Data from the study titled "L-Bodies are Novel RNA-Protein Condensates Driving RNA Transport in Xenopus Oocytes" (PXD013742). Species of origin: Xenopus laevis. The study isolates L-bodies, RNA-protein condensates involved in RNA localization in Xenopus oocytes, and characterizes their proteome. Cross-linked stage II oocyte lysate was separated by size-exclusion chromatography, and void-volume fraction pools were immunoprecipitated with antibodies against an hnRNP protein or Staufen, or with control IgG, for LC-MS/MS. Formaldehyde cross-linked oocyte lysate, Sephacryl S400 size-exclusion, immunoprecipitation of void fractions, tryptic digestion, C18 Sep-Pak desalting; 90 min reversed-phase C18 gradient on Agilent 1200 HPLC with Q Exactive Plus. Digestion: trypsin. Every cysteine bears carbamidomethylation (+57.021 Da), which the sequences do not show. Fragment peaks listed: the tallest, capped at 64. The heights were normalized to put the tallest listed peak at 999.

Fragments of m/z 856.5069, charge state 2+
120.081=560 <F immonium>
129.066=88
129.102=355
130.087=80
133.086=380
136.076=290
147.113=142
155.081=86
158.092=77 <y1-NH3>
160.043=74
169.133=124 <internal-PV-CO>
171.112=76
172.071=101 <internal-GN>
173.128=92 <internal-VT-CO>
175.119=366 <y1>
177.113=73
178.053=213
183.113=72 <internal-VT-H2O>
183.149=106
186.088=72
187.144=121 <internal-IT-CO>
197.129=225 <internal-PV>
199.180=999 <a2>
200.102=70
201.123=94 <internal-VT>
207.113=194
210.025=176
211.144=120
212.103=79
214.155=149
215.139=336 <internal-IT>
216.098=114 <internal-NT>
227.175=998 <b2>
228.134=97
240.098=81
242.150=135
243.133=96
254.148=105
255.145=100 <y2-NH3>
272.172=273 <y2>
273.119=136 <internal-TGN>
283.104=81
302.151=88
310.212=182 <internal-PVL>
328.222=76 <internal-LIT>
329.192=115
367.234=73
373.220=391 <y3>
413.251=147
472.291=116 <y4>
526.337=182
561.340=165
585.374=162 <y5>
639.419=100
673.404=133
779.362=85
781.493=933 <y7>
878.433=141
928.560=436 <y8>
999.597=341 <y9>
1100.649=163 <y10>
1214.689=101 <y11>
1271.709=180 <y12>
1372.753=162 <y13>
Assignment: LLITGNTAFPVLVTPR, firm
Chemical formula: C80H134N20O21 | Calculated monoisotopic mass: 1711.0032 Da | Precursor mass error: -2.3 ppm | Share of listed intensity explained: 63% | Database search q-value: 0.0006 | Species: Xenopus laevis | Order not shown by the fragments: P10-V11